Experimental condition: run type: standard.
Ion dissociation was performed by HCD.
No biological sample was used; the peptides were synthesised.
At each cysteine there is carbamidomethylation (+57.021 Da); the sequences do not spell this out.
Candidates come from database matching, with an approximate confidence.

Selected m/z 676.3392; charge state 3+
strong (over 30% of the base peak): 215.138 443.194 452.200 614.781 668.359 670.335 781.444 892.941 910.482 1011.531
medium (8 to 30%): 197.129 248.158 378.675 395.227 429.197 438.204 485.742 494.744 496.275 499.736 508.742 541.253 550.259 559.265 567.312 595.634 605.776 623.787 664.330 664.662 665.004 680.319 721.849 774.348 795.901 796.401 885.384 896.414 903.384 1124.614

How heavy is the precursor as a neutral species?
Subtract 1.00728 from the m/z and multiply the result by 3: 2025.996 Da.

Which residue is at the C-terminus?
That is lysine (K).

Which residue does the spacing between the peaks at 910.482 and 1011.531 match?
The gap amounts to 101.049; the matching residue is threonine (T) at residue mass 101.048.

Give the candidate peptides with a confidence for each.
ELGHAEHEITELTATFTK (prob. 0.99)

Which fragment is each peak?
670.34 (parent-H2O^3) | 1011.53 (y9) | 452.20 (b8^2) | 443.19 (b8-H2O^2) | 668.36 (y6) | 781.44 (y7) | 892.94 (y16^2) | 215.14 (a2) | 910.48 (y8) | 614.78 (b11-H2O^2) | 508.74 (b9^2) | 623.79 (b11^2) | 499.74 (b9-H2O^2) | 550.26 (b10-H2O^2) | 1124.61 (y10) | 567.31 (y5) | 559.27 (b10^2) | 903.38 (b8) | 378.68 (b7-H2O^2) | 721.85 (b13-H2O^2) | 885.38 (b8-H2O) | 496.28 (y4) | 774.35 (b7) | 248.16 (y2) | 796.40 (y14^2 13C) | 595.63 (y16^3) | 395.23 (y3) | 795.90 (y14^2)